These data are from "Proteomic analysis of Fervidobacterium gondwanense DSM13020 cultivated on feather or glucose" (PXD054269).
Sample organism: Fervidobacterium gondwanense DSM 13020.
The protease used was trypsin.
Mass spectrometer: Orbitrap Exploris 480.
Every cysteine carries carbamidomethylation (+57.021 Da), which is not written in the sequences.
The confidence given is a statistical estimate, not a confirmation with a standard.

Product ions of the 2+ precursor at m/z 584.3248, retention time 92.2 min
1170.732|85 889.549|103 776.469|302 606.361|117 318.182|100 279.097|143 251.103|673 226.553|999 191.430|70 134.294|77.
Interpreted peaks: {"606.361": "y5", "776.469": "y7 +GL", "889.549": "y8 +L", "279.097": "b2 +DY", "251.103": "a2", "318.182": "GLF internal"}
Ranking:
1. DYLGLFLQAK (prob. 0.90)
Calculated mass: 1166.6336 Da
Precursor error: +1.3 ppm
Intensity explained: 54%
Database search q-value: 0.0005
Protein: L-glutamate gamma-semialdehyde dehydrogenase (SAMN02745226_00308, A0A1M7RXH5)
Location: 509-518
Protein's organism: Fervidobacterium gondwanense
Observed mass: 1166.635 Da
Order not fixed by the main ion series: D1-Y2, G4-L5, F6-K10